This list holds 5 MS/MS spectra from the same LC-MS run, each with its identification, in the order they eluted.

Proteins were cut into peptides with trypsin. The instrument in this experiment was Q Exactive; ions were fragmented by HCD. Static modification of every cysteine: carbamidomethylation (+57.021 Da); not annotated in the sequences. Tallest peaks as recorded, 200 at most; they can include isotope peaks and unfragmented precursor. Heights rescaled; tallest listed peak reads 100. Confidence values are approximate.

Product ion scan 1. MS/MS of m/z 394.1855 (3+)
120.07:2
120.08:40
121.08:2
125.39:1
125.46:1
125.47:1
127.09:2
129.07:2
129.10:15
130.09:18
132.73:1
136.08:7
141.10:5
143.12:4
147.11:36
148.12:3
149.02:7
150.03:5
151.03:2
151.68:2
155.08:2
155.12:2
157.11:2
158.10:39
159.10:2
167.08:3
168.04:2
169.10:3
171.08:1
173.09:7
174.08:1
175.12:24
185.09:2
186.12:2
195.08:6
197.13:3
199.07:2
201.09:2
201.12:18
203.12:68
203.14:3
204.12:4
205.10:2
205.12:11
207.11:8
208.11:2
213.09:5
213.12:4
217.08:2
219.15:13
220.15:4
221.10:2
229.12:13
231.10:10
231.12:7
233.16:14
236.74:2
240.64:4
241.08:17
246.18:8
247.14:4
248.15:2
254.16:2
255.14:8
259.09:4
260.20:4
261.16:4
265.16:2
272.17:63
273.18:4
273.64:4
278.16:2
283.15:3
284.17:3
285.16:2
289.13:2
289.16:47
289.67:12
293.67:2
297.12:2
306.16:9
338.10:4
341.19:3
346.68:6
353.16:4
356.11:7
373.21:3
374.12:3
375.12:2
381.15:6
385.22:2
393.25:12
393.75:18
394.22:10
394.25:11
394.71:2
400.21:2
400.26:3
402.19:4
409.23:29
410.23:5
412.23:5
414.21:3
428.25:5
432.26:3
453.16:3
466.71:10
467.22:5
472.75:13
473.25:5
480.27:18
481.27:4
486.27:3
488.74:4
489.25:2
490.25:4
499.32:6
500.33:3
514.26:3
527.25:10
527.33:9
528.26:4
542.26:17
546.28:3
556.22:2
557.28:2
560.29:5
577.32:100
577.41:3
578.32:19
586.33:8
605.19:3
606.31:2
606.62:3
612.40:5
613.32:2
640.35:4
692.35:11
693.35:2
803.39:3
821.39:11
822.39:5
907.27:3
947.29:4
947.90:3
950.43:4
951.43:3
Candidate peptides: {"MVEEDPAHPR": "very strong"}
Modifications: none; Monoisotopic mass: 1179.5343 Da; Precursor neutral mass: 1179.535 Da; Stretches of unproven order: M1-V2
Explained peaks:
141.10: int. PA-CO
157.11: y1-H2O
169.10: int. PA
175.12: y1
185.09: int. DP-CO
201.12: int. VE-CO
203.12: a2
204.12: a2 isotope
205.12: y3(2+)
213.09: int. DP
229.12: int. VE
231.10: int. EE-CO
231.12: b2
240.64: y4(2+)
241.08: int. EE-H2O
254.16: y2-H2O
255.14: y2-NH3
259.09: int. EE
272.17: y2
273.18: y2 isotope
289.16: y5(2+)
289.67: y5(2+) isotope
306.16: int. PAH
346.68: y6(2+)
356.11: int. EED-H2O
374.12: int. EED
402.19: y7-H2O(2+)
409.23: y3
410.23: y3 isotope
466.71: y8-H2O(2+)
467.22: y8-H2O(2+) isotope
480.27: y4
481.27: y4 isotope
560.29: y5-NH3
577.32: y5
578.32: y5 isotope
692.35: y6
693.35: y6 isotope
821.39: y7
822.39: y7 isotope
950.43: y8
951.43: y8 isotope

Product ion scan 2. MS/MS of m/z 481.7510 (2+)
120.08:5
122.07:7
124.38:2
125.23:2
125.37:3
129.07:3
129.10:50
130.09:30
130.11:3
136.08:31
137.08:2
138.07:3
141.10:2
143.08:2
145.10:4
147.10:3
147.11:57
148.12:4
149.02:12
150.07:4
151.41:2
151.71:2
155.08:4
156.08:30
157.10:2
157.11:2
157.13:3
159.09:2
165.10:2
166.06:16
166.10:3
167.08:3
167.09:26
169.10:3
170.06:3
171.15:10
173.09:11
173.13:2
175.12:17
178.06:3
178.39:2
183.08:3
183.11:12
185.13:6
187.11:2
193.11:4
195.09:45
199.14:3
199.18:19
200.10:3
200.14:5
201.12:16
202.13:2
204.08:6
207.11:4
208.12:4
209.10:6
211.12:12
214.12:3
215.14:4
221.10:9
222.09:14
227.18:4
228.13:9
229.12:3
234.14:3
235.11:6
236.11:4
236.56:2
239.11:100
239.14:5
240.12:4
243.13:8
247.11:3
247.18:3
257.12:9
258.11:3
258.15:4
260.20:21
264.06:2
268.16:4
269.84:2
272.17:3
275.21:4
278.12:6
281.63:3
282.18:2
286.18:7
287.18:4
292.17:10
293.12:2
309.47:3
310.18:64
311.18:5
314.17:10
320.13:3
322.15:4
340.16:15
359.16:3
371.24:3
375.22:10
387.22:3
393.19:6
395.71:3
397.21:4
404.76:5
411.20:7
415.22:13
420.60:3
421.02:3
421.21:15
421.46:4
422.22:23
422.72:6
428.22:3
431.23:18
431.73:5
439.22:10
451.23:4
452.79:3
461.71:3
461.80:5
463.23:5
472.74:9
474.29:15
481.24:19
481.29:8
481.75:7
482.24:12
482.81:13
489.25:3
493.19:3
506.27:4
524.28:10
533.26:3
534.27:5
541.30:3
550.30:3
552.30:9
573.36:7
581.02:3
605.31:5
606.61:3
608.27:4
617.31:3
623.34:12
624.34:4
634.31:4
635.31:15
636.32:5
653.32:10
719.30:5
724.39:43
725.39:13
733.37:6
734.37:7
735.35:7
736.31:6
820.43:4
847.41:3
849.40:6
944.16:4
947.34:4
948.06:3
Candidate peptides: {"THTALEYK": "very strong"}
Modifications: none; Monoisotopic mass: 961.4869 Da; Precursor neutral mass: 961.487 Da; Stretches of unproven order: none
Explained peaks:
129.10: y1-H2O
130.09: y1-NH3
130.11: y1-H2O isotope
136.08: Y immonium
137.08: Y immonium isotope
145.10: int. TA-CO
147.11: y1
148.12: y1 isotope
155.08: int. TA-H2O
157.13: int. AL-CO
173.09: int. TA
185.13: int. AL
211.12: a2
215.14: int. LE-CO
221.10: b2-H2O
239.11: b2
240.12: b2 isotope
243.13: int. LE
268.16: int. TAL-H2O
286.18: int. TAL
292.17: y2-H2O
310.18: y2
311.18: y2 isotope
314.17: int. ALE
322.15: b3-H2O
340.16: b3
393.19: b4-H2O
411.20: b4
415.22: int. TALE
421.21: y3-H2O
422.22: y7-H2O(2+)
422.72: y7-H2O(2+) isotope
431.23: y7(2+)
431.73: y7(2+) isotope
439.22: y3
472.74: prec-H2O(2+)
481.75: prec(2+)
506.27: b5-H2O
524.28: b5
623.34: y5
624.34: y5 isotope
635.31: b6-H2O
653.32: b6
724.39: y6
725.39: y6 isotope

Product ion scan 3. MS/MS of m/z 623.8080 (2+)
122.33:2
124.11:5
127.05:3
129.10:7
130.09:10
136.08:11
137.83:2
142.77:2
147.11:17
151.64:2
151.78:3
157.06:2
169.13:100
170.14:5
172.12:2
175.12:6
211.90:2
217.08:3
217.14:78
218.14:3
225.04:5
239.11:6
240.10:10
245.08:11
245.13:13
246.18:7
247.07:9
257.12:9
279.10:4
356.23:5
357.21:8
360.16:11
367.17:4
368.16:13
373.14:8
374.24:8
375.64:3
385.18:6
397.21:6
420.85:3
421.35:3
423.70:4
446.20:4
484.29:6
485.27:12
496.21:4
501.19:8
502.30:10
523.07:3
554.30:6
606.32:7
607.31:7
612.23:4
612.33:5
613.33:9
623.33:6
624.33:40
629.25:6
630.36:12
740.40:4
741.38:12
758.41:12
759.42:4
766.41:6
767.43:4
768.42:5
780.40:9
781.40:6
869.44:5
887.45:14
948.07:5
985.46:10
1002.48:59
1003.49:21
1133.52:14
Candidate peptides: {"IMDEQQQQVK": "very strong"}
Modifications: none; Monoisotopic mass: 1245.6023 Da; Precursor neutral mass: 1245.601 Da; Stretches of unproven order: none
Explained peaks:
129.10: y1-H2O
130.09: y1-NH3
147.11: y1
217.08: int. DE-CO
217.14: a2
218.14: a2 isotope
245.08: int. DE
245.13: b2
246.18: y2
247.07: int. MD
257.12: int. QQ
356.23: y3-H2O
357.21: y3-NH3
360.16: b3
373.14: int. DEQ
374.24: y3
385.18: int. QQQ
484.29: y4-H2O
485.27: y4-NH3
501.19: int. DEQQ
502.30: y4
613.33: y5-NH3
630.36: y5
741.38: y6-NH3
758.41: y6
759.42: y6 isotope
869.44: y7-H2O
887.45: y7
985.46: y8-NH3
1002.48: y8
1003.49: y8 isotope
1133.52: y9

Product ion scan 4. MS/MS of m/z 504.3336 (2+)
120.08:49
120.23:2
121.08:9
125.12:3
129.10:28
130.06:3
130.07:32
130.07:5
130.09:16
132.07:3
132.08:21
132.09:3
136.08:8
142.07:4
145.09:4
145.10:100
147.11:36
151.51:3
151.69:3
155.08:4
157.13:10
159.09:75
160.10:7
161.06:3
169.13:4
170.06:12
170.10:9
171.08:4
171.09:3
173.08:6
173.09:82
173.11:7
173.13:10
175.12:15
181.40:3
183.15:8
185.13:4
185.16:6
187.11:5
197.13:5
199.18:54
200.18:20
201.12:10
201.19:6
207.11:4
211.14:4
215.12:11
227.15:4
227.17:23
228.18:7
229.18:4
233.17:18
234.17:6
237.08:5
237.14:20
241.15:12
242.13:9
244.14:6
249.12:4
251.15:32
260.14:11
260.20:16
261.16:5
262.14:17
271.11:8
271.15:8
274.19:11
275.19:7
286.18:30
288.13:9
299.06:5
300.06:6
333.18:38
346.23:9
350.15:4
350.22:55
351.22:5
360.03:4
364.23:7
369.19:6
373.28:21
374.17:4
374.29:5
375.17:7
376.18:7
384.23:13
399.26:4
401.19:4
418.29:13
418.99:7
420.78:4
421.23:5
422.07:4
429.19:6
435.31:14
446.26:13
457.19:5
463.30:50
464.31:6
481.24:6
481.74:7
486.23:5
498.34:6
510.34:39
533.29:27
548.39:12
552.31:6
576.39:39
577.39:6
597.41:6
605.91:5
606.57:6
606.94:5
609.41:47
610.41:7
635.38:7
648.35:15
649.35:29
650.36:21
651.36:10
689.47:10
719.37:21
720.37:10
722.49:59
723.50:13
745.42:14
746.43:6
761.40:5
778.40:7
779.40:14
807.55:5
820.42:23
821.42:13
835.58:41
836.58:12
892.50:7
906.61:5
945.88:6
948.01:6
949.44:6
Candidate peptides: {"TALLVHLLK": "very strong"}
Modifications: none; Monoisotopic mass: 1006.6539 Da; Precursor neutral mass: 1006.653 Da; Stretches of unproven order: none
Explained peaks:
129.10: y1-H2O
130.09: y1-NH3
145.10: a2
147.11: y1
155.08: b2-H2O
173.09: b2
260.20: y2
286.18: b3
350.22: int. LVH
351.22: int. LVH isotope
364.23: int. HLL
373.28: y3
374.29: y3 isotope
399.26: b4
418.29: y7(2+)
463.30: int. LLVH
464.31: int. LLVH isotope
510.34: y4
609.41: y5
610.41: y5 isotope
635.38: b6
722.49: y6
723.50: y6 isotope
835.58: y7
836.58: y7 isotope
906.61: y8

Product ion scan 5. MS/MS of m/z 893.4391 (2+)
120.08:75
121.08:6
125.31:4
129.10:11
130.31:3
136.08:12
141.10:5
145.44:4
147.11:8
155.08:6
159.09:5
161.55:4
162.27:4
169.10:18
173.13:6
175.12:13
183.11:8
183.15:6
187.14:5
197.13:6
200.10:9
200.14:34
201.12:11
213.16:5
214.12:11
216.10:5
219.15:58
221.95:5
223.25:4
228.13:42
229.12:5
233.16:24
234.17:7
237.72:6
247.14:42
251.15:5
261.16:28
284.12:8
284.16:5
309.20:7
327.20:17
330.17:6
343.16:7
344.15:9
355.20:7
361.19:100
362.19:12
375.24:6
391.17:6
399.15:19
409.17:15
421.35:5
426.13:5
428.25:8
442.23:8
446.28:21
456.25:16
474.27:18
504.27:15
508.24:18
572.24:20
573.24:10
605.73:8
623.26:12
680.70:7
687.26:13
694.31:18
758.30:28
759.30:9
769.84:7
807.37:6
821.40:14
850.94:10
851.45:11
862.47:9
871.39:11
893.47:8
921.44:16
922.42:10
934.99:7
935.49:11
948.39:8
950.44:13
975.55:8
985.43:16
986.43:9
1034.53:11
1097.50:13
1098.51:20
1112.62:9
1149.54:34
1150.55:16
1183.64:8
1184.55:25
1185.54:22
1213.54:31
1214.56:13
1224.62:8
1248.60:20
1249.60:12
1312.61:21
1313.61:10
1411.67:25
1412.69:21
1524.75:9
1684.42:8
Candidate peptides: {"FVNLVDLNIADYM[Oxidation]DK": "very strong"}
Modifications: oxidation on M13; Monoisotopic mass: 1784.8655 Da; Precursor neutral mass: 1784.864 Da; Stretches of unproven order: F1-V2
Explained peaks:
120.08: F immonium
121.08: F immonium isotope
129.10: y1-H2O
136.08: Y immonium
147.11: y1
219.15: a2
247.14: b2
327.20: int. VNL
343.16: int. DLN
361.19: b3
362.19: b3 isotope
409.17: y3
426.13: int. DYM[Oxidation]
442.23: int. NLVD
446.28: a4
456.25: int. DLNI
474.27: b4
508.24: y4-CH4SO
572.24: y4
573.24: y4 isotope
623.26: y5-CH4SO
687.26: y5
694.31: y6-CH4SO
758.30: y6
871.39: y7
985.43: y8
986.43: y8 isotope
1098.51: y9
1149.54: y10-CH4SO
1150.55: y10-CH4SO isotope
1213.54: y10
1248.60: y11-CH4SO
1249.60: y11-CH4SO isotope
1312.61: y11
1313.61: y11 isotope
1524.75: b13
Further peaks fit a co-eluting peptide: LFIGGLSFETTDESLR (2+, m/z 892.96): y1 175.12, b2 261.16, y3 375.24, y4 504.27, y7 821.40, y8 950.44, y13 1411.67